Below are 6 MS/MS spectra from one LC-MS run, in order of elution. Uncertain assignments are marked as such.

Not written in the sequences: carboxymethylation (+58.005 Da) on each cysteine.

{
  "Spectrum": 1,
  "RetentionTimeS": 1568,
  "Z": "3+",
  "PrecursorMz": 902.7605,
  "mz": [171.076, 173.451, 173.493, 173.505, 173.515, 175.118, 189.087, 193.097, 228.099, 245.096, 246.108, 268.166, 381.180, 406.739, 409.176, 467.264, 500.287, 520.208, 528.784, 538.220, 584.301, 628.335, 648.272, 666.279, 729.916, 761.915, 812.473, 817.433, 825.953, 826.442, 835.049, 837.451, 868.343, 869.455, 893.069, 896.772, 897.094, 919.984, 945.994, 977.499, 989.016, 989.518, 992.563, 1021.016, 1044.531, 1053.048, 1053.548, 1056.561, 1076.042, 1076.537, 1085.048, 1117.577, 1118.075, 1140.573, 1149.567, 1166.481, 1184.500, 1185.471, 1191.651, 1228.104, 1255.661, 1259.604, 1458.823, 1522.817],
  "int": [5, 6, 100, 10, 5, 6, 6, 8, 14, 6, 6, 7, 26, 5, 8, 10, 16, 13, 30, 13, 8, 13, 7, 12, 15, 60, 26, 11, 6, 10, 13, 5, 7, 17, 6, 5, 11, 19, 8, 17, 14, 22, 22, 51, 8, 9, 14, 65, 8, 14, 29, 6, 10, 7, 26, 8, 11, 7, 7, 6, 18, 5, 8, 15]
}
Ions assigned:
  175.12 y1 +R
  500.29 y4 +PVE
  812.47 y7 +PSK
  406.74 y7^2
  1056.56 y9 +PM[+15.9949]
  528.78 y9^2
  1255.66 y11 +AQ
  628.34 y11^2
  1522.82 y14 +PAV
  761.92 y14^2
  825.95 y15^2 +Q
  869.46 y16^2 +S
  919.98 y17^2 +T
  977.50 y18^2 +D
  1021.02 y19^2 +S
  1085.05 y20^2 +Q
  1149.57 y21^2 +E
  1259.60 y23^2 +GY
  189.09 b2 +TS
  246.11 b3 +G
  409.18 b4 +Y
  538.22 b5 +E
  666.28 b6 +Q
  868.34 b8 +SD
  992.56 y9-CH4SO
  584.30 y10-NH3^2
  1458.82 y14-CH4SO
  729.92 y14-CH4SO^2
  817.43 y15-NH3^2
  989.02 y19-CH4SO^2
  1053.05 y20-CH4SO^2
  1076.04 y20-H2O^2
  1076.54 y20-NH3^2
  1140.57 y21-H2O^2
  171.08 b2-H2O
  228.10 b3-H2O
  520.21 b5-H2O
  648.27 b6-H2O
  1166.48 b11-H2O
  381.18 a4
  896.77 precursor-H2O^3
  897.09 precursor-NH3^3
  245.10 PM[+15.9949] internal
  268.17 PAV internal
  467.26 PAVAQ internal
  989.52 y19-CH4SO^2 13C
  1053.55 y20-CH4SO^2 13C
Match: TSGYEQSDTSQPAVAQPM[+15.9949]PSKPVER
Confidence in the match: 0.99

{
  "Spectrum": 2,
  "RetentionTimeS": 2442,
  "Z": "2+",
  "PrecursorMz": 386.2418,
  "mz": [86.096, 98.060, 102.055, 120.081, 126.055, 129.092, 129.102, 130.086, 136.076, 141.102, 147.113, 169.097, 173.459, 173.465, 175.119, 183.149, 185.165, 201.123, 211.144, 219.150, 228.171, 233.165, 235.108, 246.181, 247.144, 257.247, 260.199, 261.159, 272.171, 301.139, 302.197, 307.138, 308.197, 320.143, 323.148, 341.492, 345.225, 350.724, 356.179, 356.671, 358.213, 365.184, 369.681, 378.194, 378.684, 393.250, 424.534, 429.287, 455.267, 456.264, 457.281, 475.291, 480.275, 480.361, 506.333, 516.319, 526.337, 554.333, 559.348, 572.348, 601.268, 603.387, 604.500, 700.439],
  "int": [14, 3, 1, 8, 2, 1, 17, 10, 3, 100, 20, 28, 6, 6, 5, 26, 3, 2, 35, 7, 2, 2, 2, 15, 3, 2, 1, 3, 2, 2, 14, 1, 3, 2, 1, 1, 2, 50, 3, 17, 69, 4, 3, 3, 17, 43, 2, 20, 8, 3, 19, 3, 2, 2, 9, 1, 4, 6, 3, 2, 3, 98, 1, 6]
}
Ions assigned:
  147.11 y1 +K
  246.18 y2 +V
  393.25 y3 +F
  506.33 y4 +I
  603.39 y5 +P
  302.20 y5^2
  700.44 y6 +P
  350.72 y6^2
  169.10 b2 +AP
  129.10 y1-H2O
  130.09 y1-NH3
  228.17 y2-H2O
  141.10 a2
  183.15 PI-CO internal
  211.14 PI internal
  219.15 FV-CO internal
  233.17 IF-CO internal
  247.14 FV internal
  261.16 IF internal
  308.20 PPI internal
  358.21 PIF internal
  455.27 PPIF internal
  457.28 PIFV internal
  554.33 PPIFV internal
  86.10 imm. L/I
  120.08 imm. F
Match: APPIFVK
Confidence in the match: 0.99

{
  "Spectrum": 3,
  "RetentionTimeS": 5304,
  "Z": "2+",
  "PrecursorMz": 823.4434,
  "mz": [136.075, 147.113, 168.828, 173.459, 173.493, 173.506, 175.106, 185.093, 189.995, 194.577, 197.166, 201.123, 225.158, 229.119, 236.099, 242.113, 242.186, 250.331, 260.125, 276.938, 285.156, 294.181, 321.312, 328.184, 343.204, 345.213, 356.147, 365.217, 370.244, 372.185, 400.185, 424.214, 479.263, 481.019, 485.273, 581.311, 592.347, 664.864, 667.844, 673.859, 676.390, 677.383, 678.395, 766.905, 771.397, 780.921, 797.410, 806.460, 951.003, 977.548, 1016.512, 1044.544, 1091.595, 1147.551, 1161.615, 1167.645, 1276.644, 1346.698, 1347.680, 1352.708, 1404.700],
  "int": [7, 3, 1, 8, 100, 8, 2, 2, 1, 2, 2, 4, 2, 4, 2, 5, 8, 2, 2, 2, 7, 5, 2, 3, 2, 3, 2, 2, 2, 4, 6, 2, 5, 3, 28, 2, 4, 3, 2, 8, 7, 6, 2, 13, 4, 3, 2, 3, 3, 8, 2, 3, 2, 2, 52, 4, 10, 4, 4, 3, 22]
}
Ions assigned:
  147.11 y1 +K
  294.18 y2 +F
  365.22 y3 +A
  479.26 y4 +N
  592.35 y5 +L
  1161.62 y10
  581.31 y10^2
  1276.64 y11 +D
  1347.68 y12 +A
  1404.70 y13 +G
  766.91 y14^2 +K
  242.19 b2 +LK
  370.24 b4 +GA
  485.27 b5 +D
  1352.71 b13
  225.16 b2-NH3
  356.15 PEE internal
  372.19 KGAD internal
Match: LKGADPEETILNAFK
Confidence in the match: 0.99

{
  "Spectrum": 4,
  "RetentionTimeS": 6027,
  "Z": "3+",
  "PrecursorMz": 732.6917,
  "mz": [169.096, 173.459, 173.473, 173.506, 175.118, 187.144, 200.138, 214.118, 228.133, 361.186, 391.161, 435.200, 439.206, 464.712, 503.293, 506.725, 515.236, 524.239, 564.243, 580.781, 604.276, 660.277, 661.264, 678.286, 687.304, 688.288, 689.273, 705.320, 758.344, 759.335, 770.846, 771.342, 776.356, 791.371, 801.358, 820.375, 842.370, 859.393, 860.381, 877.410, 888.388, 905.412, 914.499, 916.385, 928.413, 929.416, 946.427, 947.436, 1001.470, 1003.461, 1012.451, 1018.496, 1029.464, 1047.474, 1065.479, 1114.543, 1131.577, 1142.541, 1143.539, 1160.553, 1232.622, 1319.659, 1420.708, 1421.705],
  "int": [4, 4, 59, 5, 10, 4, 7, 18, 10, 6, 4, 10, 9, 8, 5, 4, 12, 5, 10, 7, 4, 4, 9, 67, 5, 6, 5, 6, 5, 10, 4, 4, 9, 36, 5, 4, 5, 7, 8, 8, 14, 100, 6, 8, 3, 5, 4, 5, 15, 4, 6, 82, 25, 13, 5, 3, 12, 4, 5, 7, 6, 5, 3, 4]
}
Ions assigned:
  175.12 y1 +R
  435.20 y3 +CV
  564.24 y4 +E
  678.29 y5 +N
  791.37 y6 +I
  905.41 y7 +N
  1018.50 y8 +L
  1131.58 y9 +I
  1232.62 y10 +T
  1319.66 y11 +S
  1420.71 y12 +T
  214.12 b2 +VN
  361.19 b3 +F
  604.28 b5 +EN
  705.32 b6 +T
  776.36 b7 +A
  877.41 b8 +T
  1065.48 b10 +ST
  660.28 y5-H2O
  661.26 y5-NH3
  888.39 y7-NH3
  1001.47 y8-NH3
  1114.54 y9-NH3
  687.30 b6-H2O
  688.29 b6-NH3
  758.34 b7-H2O
  759.34 b7-NH3
  859.39 b8-H2O
  860.38 b8-NH3
  946.43 b9-H2O
  1047.47 b10-H2O
  1160.55 b11-H2O
  200.14 LN-CO internal
  228.13 LN internal
  391.16 NFE internal
  1421.71 y12 13C
Match: VNFENTATSTILNINECVR
Confidence in the match: 0.99

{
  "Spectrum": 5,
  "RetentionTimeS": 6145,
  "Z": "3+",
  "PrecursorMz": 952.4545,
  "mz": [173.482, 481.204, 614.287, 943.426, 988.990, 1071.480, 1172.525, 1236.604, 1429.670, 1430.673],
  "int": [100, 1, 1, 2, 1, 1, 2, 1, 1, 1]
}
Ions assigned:
  614.29 y4
  943.43 y7 +NSQ
  1071.48 y8 +Q
  1172.53 y9 +T
  1429.67 y12 +SGL
  1430.67 y12 13C
Match: ASFTNVTETQFTVSGLTQNSQYEFR
Confidence in the match: 0.60

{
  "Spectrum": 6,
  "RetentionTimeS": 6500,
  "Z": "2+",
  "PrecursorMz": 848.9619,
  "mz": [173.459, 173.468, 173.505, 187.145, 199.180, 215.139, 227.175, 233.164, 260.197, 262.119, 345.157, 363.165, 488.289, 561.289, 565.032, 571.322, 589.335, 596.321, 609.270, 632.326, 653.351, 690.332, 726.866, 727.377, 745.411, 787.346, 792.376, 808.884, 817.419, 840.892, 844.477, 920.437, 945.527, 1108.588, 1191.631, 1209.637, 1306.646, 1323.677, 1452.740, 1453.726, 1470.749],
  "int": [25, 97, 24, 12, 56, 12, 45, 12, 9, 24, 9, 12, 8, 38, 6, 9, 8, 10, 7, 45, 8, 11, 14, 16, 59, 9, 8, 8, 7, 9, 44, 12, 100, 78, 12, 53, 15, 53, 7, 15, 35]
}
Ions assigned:
  260.20 y2 +LK
  561.29 y5 +GED
  632.33 y6 +A
  745.41 y7 +L
  844.48 y8 +V
  945.53 y9 +T
  1108.59 y10 +Y
  1209.64 y11 +T
  1323.68 y12 +N
  1470.75 y13 +F
  227.18 b2 +LL
  488.29 b4 +FN
  589.34 b5 +T
  1191.63 y11-H2O
  596.32 y11-H2O^2
  1306.65 y12-NH3
  1452.74 y13-H2O
  1453.73 y13-NH3
  726.87 y13-H2O^2
  571.32 b5-H2O
  199.18 a2
  262.12 FN internal
  345.16 FNT-H2O internal
  363.17 FNT internal
Match: LLFNTYTVLAGEDLK
Confidence in the match: 0.99

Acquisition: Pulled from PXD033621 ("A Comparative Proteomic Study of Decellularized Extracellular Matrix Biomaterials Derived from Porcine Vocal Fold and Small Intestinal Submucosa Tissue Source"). The sample derives from Sus scrofa. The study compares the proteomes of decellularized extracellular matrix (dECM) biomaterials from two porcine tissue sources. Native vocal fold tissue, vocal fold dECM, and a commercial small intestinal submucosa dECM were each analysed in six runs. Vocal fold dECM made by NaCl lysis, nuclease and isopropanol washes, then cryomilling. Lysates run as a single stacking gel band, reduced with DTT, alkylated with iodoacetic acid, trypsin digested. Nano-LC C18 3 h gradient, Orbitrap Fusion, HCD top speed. Sample details: material: vocal fold; treatment: decellularized. Proteins were subjected to digestion with trypsin. Recorded on Orbitrap Fusion.